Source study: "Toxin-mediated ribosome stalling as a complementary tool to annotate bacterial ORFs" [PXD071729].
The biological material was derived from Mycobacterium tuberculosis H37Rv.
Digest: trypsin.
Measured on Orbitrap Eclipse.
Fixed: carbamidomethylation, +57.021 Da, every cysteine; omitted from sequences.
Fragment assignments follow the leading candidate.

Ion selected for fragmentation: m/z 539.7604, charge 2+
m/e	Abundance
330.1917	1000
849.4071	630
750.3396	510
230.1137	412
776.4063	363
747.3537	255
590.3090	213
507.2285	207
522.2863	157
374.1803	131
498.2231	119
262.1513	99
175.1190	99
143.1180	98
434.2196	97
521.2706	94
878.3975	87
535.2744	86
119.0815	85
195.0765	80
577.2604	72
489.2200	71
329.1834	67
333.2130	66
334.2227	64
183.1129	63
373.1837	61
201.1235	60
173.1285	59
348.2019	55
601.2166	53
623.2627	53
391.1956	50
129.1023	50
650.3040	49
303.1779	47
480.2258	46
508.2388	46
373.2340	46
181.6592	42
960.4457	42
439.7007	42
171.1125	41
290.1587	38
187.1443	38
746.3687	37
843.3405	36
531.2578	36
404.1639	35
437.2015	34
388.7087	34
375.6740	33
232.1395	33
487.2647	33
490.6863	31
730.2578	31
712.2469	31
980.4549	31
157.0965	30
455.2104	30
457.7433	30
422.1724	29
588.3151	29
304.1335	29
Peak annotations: 175.1190 -> y1; 232.1395 -> y2; 303.1779 -> y3; 434.2196 -> y4; 590.3090 -> y6; 750.3396 -> y7; 375.6740 -> y7²⁺; 849.4071 -> y8; 230.1137 -> b2; 329.1834 -> b3; 960.4457 -> y9-NH3
Best candidate: TQVCGVMAGR, 0.99
Modifications: only the fixed ones; Calculated mass: 1077.5059 Da; Explained intensity: 32%; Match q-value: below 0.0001; Protein's organism: Mycobacterium tuberculosis; Neutral mass: 1077.506 Da